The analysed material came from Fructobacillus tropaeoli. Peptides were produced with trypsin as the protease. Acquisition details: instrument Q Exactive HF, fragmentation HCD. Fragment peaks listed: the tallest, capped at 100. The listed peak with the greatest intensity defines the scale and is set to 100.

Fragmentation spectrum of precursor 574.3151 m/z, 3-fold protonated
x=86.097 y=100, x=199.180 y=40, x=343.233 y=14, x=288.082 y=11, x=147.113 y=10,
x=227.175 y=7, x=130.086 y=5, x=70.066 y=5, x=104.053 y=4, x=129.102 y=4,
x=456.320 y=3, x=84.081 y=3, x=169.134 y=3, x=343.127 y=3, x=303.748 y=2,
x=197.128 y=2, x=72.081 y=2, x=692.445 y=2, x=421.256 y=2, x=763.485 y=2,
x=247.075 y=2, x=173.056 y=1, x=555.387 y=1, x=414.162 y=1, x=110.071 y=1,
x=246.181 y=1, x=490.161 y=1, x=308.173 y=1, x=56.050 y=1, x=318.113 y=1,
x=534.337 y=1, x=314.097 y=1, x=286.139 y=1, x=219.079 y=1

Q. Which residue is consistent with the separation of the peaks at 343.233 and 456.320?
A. It works out to 113.087, which fits leucine or isoleucine (L/I) (residue mass 113.084).

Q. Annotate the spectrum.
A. y1 +K at 147.11 | y2 +V at 246.18 | y3 +P at 343.23 | y4 +L at 456.32 | y5 +V at 555.39 | y6 +H at 692.45 | y7 +A at 763.49 | b2 +LL at 227.18 | y1-H2O at 129.10 | y1-NH3 at 130.09 | a2 at 199.18 | PV-CO internal at 169.13 | GD internal at 173.06 | PV internal at 197.13 | DM-CO internal at 219.08 | DM internal at 247.08 | LGD internal at 286.14 | GDD internal at 288.08 | AHV internal at 308.17 | DMA internal at 318.11 | LAHV internal at 421.26 | imm. P at 70.07 | imm. V at 72.08 | imm. K-NH3 at 84.08 | imm. L/I at 86.10 | imm. M at 104.05 | imm. H at 110.07

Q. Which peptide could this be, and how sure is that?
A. {"LLGDDMAELAHVLPVK": "high"}

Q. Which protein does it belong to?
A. Aspartate-semialdehyde dehydrogenase (asd, A0A3F3GXW5), residues 180 to 195.

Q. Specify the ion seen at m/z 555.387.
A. Assignment for m/z 555.387: y5, i.e. the last 5 residues (VLPVK), charge 1+.

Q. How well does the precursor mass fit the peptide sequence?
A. Calculated m/z: 574.3149; error: +0.3 ppm.

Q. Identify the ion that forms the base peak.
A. The peak at m/z 86.097 is assigned to imm. L/I, which represents the immonium ion of leucine or isoleucine.